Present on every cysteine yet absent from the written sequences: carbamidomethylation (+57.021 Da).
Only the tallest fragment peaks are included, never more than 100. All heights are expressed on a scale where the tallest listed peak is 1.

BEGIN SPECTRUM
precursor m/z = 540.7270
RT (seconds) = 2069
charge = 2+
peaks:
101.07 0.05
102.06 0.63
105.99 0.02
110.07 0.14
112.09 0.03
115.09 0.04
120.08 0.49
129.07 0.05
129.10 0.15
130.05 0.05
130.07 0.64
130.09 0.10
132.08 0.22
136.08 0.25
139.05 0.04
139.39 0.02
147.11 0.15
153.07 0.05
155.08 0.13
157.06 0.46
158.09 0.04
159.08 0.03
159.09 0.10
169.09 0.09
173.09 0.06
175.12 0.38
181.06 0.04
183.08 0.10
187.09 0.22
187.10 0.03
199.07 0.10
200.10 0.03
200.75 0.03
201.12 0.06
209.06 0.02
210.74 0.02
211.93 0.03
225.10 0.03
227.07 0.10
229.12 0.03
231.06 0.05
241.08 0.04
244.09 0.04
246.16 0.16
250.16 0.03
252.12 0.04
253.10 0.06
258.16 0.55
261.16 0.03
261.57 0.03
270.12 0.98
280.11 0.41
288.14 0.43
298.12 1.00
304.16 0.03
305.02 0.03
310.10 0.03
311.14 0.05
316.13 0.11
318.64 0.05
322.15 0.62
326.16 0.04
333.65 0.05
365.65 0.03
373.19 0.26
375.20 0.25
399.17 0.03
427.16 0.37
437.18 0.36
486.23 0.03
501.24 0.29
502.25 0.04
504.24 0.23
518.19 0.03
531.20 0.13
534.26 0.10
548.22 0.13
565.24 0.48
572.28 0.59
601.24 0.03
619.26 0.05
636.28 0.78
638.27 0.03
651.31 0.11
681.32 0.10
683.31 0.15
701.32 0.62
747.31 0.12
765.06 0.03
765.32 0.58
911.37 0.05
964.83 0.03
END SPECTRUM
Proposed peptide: EWEAQDM(ox)R (prob. 99%)
Mods: oxidation on M7 | Theoretical neutral mass: 1079.4342 Da | Matched intensity: 53% | Backbone bonds with an ion: 6 of 7 | From protein: T-cell leukemia translocation-altered gene protein (TCTA, P57738) | Protein positions: 28-35 | Species: Homo sapiens | Residues whose order the peaks leave open: E1-W2
Peak labels:
| m/z | ion |
|---|---|
| 298.12 | b2-H2O |
| 636.28 | y5 |
| 102.06 | a1 |
| 701.32 | y6-CH4SO |
| 322.15 | y2 |
| 572.28 | y5-CH4SO |
| 765.32 | y6 |
| 258.16 | y2-CH4SO |
| 565.24 | y4 |
| 288.14 | a2 |
| 175.12 | y1 |
| 427.16 | b3-H2O |
| 437.18 | y3 |
| 501.24 | y4-CH4SO |
| 373.19 | y3-CH4SO |
| 548.22 | y4-NH3 |
| 747.31 | y6-H2O |
| 316.13 | b2 |
| 159.09 | immonium W |
| 101.07 | immonium Q |
| 619.26 | y5-NH3 |
| 318.64 | y5++ |
| 158.09 | y1-NH3 |
| 112.09 | immonium R-NH3 |

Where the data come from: The biological material was derived from Homo sapiens. Recorded for this sample: method: Q Exactive, LC-MS/MS. Proteolytic enzyme: trypsin. Ions fragmented via HCD.